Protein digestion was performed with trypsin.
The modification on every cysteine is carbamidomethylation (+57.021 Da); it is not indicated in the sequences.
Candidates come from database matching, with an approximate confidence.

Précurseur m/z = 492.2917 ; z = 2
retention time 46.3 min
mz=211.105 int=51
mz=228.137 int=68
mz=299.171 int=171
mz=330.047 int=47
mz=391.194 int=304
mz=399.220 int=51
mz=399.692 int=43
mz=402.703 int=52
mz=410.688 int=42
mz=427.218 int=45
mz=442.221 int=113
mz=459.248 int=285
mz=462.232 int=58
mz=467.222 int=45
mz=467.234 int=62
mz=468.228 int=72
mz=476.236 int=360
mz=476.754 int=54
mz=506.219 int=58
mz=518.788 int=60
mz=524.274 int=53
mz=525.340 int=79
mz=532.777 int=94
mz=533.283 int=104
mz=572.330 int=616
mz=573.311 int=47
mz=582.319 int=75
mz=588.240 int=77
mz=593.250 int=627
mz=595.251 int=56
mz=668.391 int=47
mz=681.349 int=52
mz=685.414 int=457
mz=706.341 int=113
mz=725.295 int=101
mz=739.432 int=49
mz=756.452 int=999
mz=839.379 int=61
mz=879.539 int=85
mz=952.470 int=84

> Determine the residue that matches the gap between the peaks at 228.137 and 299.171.
The distance between the peaks is 71.034, which fits the residue mass of alanine (A), 71.037.

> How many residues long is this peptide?
Residues: 8.

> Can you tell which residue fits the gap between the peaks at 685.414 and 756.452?
The residue matching the gap of 71.038 is alanine (A), residue mass 71.037.

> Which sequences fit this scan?
NLALIFHR, 98%

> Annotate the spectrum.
[(211.105, "b2-NH3"), (228.137, "b2"), (299.171, "b3"), (442.221, "y3-NH3"), (459.248, "y3"), (525.340, "b5"), (572.330, "y4"), (668.391, "y5-NH3"), (685.414, "y5"), (739.432, "y6-NH3"), (756.452, "y6")]